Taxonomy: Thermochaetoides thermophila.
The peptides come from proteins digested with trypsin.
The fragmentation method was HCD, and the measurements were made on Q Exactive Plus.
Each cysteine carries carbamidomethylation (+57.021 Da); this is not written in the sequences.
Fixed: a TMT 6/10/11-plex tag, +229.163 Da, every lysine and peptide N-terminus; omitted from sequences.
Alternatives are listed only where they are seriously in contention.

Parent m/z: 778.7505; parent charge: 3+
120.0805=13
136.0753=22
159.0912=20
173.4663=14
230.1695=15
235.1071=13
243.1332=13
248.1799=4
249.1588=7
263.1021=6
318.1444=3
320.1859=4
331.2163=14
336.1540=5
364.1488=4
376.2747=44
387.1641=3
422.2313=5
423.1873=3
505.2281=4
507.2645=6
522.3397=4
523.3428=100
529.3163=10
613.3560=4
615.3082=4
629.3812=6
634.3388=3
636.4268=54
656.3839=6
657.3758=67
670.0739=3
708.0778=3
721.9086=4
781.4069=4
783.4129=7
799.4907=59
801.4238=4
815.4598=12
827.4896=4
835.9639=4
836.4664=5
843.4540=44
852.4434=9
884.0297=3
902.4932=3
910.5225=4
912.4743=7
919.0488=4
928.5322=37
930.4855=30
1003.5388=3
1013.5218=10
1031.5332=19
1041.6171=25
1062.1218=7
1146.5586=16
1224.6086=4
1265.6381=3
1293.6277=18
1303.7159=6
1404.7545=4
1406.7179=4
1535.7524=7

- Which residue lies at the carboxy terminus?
  Lysine (K).

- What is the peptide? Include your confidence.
  TPTQWSTN[Deamidated]FLEYLFK
Certainty: 99%

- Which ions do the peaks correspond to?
  120.0805 F immonium
136.0753 Y immonium
159.0912 W immonium
230.1695 intact tag
235.1071 N[Deamidated]F-28 internal
243.1332 LE internal
263.1021 N[Deamidated]F internal
331.2163 b1
364.1488 TN[Deamidated]F internal
376.2747 y1
505.2281 N[Deamidated]FLE internal
523.3428 y2
529.3163 b3
629.3812 a4
636.4268 y3
657.3758 b4
799.4907 y4
815.4598 a5
843.4540 b5
902.4932 a6
910.5225 y5-18
912.4743 b6-18
928.5322 y5
930.4855 b6
1003.5388 a7
1013.5218 b7-18
1031.5332 b7
1041.6171 y6
1146.5586 b8
1265.6381 a9
1293.6277 b9
1303.7159 y8
1404.7545 y9
1406.7179 b10
1535.7524 b11

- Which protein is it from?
  Catalase-peroxidase (katG, G0SFS6, Chaetomium thermophilum), residues 313 to 327.

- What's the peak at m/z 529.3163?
  The signal at m/z 529.3163 is annotated b3: the first 3 residues (TPT), charge 1+.

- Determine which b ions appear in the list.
  b1, b3, b4, b5, b6, b7, b8, b9, b10 and b11.

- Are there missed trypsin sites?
  Zero missed sites.